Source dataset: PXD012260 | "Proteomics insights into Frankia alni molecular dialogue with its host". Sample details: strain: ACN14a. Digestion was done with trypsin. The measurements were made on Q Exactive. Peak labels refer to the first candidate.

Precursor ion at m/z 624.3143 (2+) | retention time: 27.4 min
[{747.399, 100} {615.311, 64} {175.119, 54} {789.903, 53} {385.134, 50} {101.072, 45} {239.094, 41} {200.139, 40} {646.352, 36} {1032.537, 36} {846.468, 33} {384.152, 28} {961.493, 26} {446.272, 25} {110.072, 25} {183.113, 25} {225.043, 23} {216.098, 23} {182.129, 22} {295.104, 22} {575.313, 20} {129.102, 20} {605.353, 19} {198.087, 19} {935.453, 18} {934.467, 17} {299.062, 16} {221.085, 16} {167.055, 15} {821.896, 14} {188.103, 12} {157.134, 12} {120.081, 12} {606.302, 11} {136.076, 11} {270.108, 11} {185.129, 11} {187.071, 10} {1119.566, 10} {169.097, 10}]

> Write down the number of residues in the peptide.
Residues: 12.

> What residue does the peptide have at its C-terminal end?
R = arginine.

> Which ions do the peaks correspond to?
y1 175.119, y4 446.272, y5 575.313, y6 646.352, y7 747.399, y8 846.468, y9 961.493, y10 1032.537, y11 1119.566, b2 216.098, b2-H2O 198.087, b3-NH3 270.108, b4-H2O 384.152, b4-NH3 385.134, a1 101.072, a2 188.103, precursor-H2O++ 615.311, int(AD) 187.071

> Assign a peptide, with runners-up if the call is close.
QSADVTAEASLR, secure

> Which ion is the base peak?
The peak at m/z 747.399 belongs to y7, i.e. the last 7 residues (TAEASLR), charge 1+.